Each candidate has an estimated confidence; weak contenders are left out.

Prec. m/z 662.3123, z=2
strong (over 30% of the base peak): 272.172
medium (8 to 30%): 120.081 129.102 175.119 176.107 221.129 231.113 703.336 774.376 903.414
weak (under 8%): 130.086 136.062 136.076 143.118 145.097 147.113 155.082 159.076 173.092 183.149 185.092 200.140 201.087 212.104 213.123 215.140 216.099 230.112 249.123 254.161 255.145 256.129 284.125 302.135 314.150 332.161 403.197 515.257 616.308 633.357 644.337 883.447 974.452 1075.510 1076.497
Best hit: FTTAEASTQDPR (prob. 0.99)
PTMs: none; Molecular formula: C55H86N16O22; Calculated monoisotopic mass: 1322.6103 Da; Precursor mass error: -0.2 ppm; Explained intensity: 77%; Bond coverage: 9 of 11; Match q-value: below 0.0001; Neutral mass: 1322.610 Da
Peak annotations:
mz,ion
175.119,y1
272.172,y2
515.257,y4
616.308,y5
703.336,y6
774.376,y7
903.414,y8
974.452,y9
1075.510,y10
249.123,b2
254.161,y2-H2O
255.145,y2-NH3
231.113,b2-H2O
332.161,b3-H2O
403.197,b4-H2O
221.129,a2
145.097,int(TA-CO)
155.082,int(TA-H2O)
159.076,int(AS)
173.092,int(TA)
201.087,int(AE)
212.104,int(TQ-H2O)
230.112,int(TQ)
284.125,int(TAE-H2O)
302.135,int(TAE)
120.081,imm F

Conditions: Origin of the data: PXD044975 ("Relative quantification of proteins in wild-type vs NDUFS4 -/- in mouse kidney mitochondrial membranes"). Origin (species): Mus musculus. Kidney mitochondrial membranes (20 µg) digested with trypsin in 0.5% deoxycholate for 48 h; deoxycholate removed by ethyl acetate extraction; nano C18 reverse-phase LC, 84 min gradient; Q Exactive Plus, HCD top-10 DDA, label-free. Sample details: material: kidney mitochondrial membranes; genotype: wild type; health: healthy; time: age 4-5 weeks. Proteolytic enzyme: trypsin. Method used for fragmentation: HCD.